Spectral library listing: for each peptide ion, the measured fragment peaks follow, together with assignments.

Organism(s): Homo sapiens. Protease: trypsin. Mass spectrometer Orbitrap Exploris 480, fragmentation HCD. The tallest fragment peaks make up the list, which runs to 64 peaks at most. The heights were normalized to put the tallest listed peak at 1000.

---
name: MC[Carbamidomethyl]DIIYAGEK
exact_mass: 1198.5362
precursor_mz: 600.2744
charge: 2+
mz: [110.071, 129.102, 130.086, 133.043, 136.075, 145.182, 147.112, 149.074, 175.071, 185.053, 221.039, 227.684, 230.151, 248.161, 276.065, 292.080, 319.198, 333.176, 404.214, 407.103, 419.240, 455.712, 466.269, 499.227, 528.947, 542.749, 567.274, 573.269, 587.185, 591.251, 613.333, 680.360, 712.352, 734.248, 750.399, 751.379, 768.895, 769.393, 793.448, 881.324, 908.471, 910.415, 952.374, 997.453, 1068.503]
y: [364, 615, 461, 372, 218, 209, 899, 615, 405, 199, 210, 297, 222, 382, 226, 260, 407, 241, 357, 520, 203, 307, 282, 534, 182, 716, 599, 220, 222, 310, 455, 736, 293, 390, 303, 223, 258, 355, 405, 325, 1000, 224, 241, 270, 464]
ann: [null, "y1-H2O", "y1-NH3", "imm. C(cam)", "imm. Y", null, "y1", null, null, null, null, null, null, null, null, "b2", null, "y3", "y4", "b3", null, null, null, null, null, null, "y5", null, null, null, null, "y6", null, null, null, null, null, null, "y7", null, "y8", null, null, null, "y9"]
Certainty: near certain, 99%

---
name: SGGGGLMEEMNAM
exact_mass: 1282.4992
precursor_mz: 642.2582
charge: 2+
mz: [110.071, 120.081, 129.102, 130.065, 131.082, 133.032, 136.076, 143.117, 147.113, 150.058, 157.134, 158.092, 159.076, 159.092, 171.113, 175.119, 186.088, 200.103, 221.095, 233.165, 242.150, 244.164, 246.091, 253.129, 272.168, 298.115, 316.126, 379.209, 390.135, 401.214, 409.228, 411.198, 429.212, 460.246, 508.297, 560.333, 620.339, 621.383, 653.343, 671.282, 673.400, 681.294, 689.289, 691.389, 744.435, 747.382, 750.426, 755.400, 769.465, 780.363, 818.332, 828.937, 869.422, 936.505, 949.378, 955.524, 964.510, 970.546, 988.553, 1023.550, 1029.443, 1030.450, 1197.615, 1310.692]
y: [276, 500, 224, 182, 182, 237, 535, 295, 175, 1000, 152, 141, 179, 655, 211, 198, 160, 200, 374, 136, 134, 137, 165, 161, 306, 192, 165, 338, 209, 265, 138, 258, 320, 196, 369, 266, 159, 637, 176, 151, 255, 223, 178, 485, 170, 154, 761, 179, 167, 257, 328, 141, 223, 321, 151, 394, 184, 144, 203, 339, 250, 273, 277, 134]
ann: [null, null, null, null, null, null, null, null, null, "y1", null, null, null, null, null, null, null, null, "y2", null, null, null, null, null, null, "b5-H2O", "b5", null, null, "a6", null, "b6-H2O", "b6", null, null, null, null, null, null, "b8-H2O", null, null, "b8", null, null, null, null, null, null, null, "b9", null, null, null, "b10", null, null, null, null, null, null, null, null, null]
Certainty: near certain, 99%

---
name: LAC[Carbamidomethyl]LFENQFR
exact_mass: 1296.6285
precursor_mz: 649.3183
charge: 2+
mz: [110.071, 120.081, 129.102, 133.043, 147.113, 155.118, 157.133, 171.113, 175.118, 185.129, 187.144, 201.124, 203.123, 207.124, 215.138, 219.148, 227.675, 232.074, 235.117, 246.127, 247.144, 254.150, 274.121, 283.143, 284.196, 317.164, 322.186, 345.159, 367.235, 421.223, 426.213, 430.250, 450.247, 460.742, 463.776, 469.746, 507.293, 526.290, 548.755, 557.262, 564.288, 626.676, 647.355, 675.317, 676.303, 693.330, 704.376, 787.409, 823.378, 840.397, 842.427, 882.437, 888.474, 925.550, 926.555, 938.485, 953.480, 983.481, 1013.585, 1051.570, 1067.554, 1082.554, 1113.511, 1184.558]
y: [33, 103, 40, 307, 50, 30, 170, 52, 116, 137, 271, 55, 34, 41, 204, 208, 28, 71, 119, 227, 507, 119, 126, 28, 31, 52, 70, 377, 40, 257, 332, 32, 32, 197, 64, 525, 32, 118, 32, 55, 227, 33, 38, 28, 32, 405, 211, 35, 40, 1000, 48, 73, 40, 70, 113, 965, 503, 154, 58, 45, 49, 175, 349, 90]
ann: [null, "imm. F", null, "imm. C(cam)", null, null, "a2", null, "y1", "b2", null, null, null, null, null, null, null, null, null, null, null, null, null, null, null, "a3", "y2", "b3", null, null, null, null, "y3", null, null, null, null, null, null, "y8²⁺", "y4", null, null, "y5-H2O", "y5-NH3", "y5", null, null, "y6-NH3", "y6", null, null, null, null, null, null, "y7", null, null, null, null, null, "y8", "y9"]
Certainty: near certain, 99%